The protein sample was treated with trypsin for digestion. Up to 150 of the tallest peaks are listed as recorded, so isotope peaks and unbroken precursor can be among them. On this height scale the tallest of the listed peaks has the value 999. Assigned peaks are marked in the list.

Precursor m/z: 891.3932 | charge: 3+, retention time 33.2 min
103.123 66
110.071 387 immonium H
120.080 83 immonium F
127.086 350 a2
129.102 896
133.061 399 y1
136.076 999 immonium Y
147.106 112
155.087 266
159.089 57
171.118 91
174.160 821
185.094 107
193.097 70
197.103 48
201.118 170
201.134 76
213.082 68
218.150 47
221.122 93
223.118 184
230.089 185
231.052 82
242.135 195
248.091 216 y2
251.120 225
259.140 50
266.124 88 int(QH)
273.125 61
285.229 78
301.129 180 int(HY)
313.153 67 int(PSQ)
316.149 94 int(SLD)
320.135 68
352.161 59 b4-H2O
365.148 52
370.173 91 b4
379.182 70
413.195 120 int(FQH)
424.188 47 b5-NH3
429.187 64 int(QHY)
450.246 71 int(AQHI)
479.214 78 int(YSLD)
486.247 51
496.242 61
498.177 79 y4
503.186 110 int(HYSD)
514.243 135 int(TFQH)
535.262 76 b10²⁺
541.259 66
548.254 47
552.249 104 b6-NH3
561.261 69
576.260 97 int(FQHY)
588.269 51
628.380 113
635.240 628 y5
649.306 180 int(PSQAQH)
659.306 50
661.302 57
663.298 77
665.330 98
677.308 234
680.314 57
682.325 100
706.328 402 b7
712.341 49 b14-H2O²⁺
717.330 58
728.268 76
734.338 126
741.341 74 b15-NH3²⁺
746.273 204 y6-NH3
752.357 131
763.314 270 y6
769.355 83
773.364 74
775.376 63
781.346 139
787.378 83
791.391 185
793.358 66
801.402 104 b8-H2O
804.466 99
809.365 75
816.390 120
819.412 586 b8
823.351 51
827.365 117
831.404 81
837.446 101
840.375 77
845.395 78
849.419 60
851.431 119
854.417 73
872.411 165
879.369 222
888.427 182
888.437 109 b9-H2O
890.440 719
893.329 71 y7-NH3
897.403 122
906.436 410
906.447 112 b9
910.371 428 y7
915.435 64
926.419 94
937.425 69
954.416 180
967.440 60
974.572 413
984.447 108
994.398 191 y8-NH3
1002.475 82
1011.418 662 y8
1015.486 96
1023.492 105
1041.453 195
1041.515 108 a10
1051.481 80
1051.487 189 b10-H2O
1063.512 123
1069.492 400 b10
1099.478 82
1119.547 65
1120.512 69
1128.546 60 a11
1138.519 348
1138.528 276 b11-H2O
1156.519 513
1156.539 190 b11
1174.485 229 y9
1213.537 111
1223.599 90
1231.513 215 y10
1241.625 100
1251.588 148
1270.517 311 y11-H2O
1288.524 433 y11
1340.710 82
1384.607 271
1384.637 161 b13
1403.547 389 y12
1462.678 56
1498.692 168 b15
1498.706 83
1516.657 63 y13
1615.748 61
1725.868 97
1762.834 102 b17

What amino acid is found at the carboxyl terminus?
N (asparagine).

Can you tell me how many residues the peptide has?
The peptide is 24 residues long.

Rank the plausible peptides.
GPSQAQHISYSLDGGYTFQHYSDN (99%)

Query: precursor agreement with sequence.
The expected m/z is 891.3931, making the error +0.1 ppm.

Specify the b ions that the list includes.
b4, b7, b8, b9, b10, b11, b13, b15 and b17.